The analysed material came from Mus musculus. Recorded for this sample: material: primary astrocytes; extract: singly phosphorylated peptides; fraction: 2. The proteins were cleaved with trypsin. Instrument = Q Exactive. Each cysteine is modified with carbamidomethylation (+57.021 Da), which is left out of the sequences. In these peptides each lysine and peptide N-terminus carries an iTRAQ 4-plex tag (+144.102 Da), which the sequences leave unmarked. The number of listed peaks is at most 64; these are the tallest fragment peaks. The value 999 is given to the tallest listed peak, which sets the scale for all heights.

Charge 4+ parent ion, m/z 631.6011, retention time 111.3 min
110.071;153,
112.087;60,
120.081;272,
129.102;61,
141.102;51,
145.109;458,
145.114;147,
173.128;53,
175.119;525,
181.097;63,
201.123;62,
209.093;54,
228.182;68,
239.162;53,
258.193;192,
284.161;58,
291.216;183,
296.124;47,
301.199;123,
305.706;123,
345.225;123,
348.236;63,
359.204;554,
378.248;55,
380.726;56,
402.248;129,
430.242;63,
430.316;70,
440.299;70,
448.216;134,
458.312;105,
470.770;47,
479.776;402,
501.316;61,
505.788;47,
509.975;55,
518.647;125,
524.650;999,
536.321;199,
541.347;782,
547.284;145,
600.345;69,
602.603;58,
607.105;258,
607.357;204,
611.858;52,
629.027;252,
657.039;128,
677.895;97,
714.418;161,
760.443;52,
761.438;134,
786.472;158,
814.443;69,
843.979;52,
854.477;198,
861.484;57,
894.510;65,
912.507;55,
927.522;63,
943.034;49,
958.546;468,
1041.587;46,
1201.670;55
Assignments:
y1	175.119
y3	359.204
y5	760.443
y5++	380.726
y6	861.484
y7	958.546
y7++	479.776
y8++	536.321
y11++	786.472
y11+++	524.650
y12++	843.979
y13++	894.510
y14++	943.034
y14+++	629.027
b1	258.193
b2	345.225
b3	458.312
y7-H2O++	470.770
b3-H2O	440.299
b4-H3PO4	541.347
b7-H3PO4	854.477
b10-H3PO4++	677.895
a3	430.316
prec-H3PO4++++	607.105
internal-SL-CO	173.128
internal-SL	201.123
internal-KE	402.248
internal-VKE	501.316
internal-PTKE	600.345
internal-PTDVKE	814.443
imm(R-NH3)	112.087
tag ion	145.109
prec-H3PO4++++ 13C	607.357
Matches:
* LSLT(ph)PTDVKELPTKEPSR (confidence 99%)
Modifications: phosphorylation on T4
Chemical formula: C100[13C]9H188N26[15N]3O36P
Share of listed intensity explained: 71%
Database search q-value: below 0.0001
Source protein: Ataxin-2-like protein (Atxn2l, Q7TQH0)
Residues: 502-519
Observed mass: 2522.375 Da